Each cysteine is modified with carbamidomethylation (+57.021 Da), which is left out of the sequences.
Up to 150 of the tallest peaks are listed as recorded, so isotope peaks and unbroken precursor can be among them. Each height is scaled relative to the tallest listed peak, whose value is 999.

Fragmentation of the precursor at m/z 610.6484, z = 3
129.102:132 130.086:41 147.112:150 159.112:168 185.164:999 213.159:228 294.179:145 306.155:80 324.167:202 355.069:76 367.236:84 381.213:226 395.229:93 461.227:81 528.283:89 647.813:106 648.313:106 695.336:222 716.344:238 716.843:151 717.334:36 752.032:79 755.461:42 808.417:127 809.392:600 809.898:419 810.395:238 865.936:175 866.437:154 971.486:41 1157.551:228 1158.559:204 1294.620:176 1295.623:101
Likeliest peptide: VLSVHHWNDTLFSFK
Probability: 99%
Modified residues: none; Chemical formula: C87H124N22O22; Calculated monoisotopic mass: 1828.9261 Da; Precursor mass error: -1.5 ppm; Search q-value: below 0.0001; Organism: Pseudomonas putida; Neutral mass: 1828.923 Da; Order not fixed by the main ion series: S3-V4, N8-L11
Identified fragments: 185.164 -> a(2), 809.392 -> y(13)^2, 809.898 -> y(13)^2 M+1, 810.395 -> y(13)^2 M+2, 716.344 -> y(11)^2, 213.159 -> b(2), 1157.551 -> y(9), 381.213 -> y(3), 1158.559 -> y(9) M+1, 324.167 -> int SVH, 1294.620 -> y(10), 865.936 -> y(14)^2, 866.437 -> y(14)^2 M+1, 716.843 -> y(11)^2 M+1, 147.112 -> y(1), 294.179 -> y(2), 129.102 -> y(1)-H2O, 647.813 -> y(10)^2, 648.313 -> y(10)^2 M+1, 1295.623 -> y(10) M+1, 528.283 -> y(4), 461.227 -> int SVHH, 306.155 -> int SVH-H2O, 971.486 -> y(8), 130.086 -> y(1)-NH3

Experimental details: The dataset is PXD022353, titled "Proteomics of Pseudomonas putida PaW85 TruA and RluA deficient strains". The biological source of the sample is Pseudomonas putida KT2440. Sample conditions: strain: PaW85 (KT2440 isogenic); material: whole cells; genotype: rluA deletion; medium: M9 glucose + casamino acids; time: mid-log phase. The digesting enzyme was trypsin. The experiment used LTQ Orbitrap XL as its mass spectrometer.